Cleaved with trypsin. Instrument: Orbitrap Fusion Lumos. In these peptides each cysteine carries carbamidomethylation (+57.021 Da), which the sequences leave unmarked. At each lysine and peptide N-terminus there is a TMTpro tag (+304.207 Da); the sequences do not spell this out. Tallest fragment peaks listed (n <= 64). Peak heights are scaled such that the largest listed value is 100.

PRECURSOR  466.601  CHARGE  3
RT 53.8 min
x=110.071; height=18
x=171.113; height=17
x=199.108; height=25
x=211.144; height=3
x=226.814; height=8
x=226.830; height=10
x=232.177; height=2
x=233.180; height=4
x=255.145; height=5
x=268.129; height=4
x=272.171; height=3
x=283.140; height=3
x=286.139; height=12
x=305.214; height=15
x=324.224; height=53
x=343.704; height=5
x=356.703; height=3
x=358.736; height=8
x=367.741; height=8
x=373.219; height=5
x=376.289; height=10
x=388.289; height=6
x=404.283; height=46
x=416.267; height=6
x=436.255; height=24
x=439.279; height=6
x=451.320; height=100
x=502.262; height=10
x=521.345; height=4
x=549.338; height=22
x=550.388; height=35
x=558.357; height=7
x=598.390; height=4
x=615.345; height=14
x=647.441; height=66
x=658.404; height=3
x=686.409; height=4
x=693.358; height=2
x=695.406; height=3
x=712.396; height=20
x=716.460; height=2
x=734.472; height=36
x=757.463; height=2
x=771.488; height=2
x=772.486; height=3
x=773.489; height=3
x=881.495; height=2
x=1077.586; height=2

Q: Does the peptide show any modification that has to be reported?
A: The answer is no.

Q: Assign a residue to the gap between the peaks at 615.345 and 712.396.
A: Delta = 97.051; match: proline (P) (residue mass 97.053).

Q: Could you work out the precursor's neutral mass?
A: From (m/z − 1.00728) × 3 we get 1396.781 Da.

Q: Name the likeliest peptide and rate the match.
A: MLHPLETPR
Confidence: 0.99

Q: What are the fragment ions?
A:
* 436.255 = b1+
* 549.338 = b2+
* 712.396 = y6+
* 110.071 = H immonium
* 305.214 = intact tag
* 615.345 = y5+
* 502.262 = y4+
* 373.219 = y3+
* 343.704 = b3++
* 255.145 = y2-NH3+
* 521.345 = a2+
* 658.404 = a3+
* 356.703 = y6++
* 272.171 = y2+

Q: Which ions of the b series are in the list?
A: b1, b2 and b3.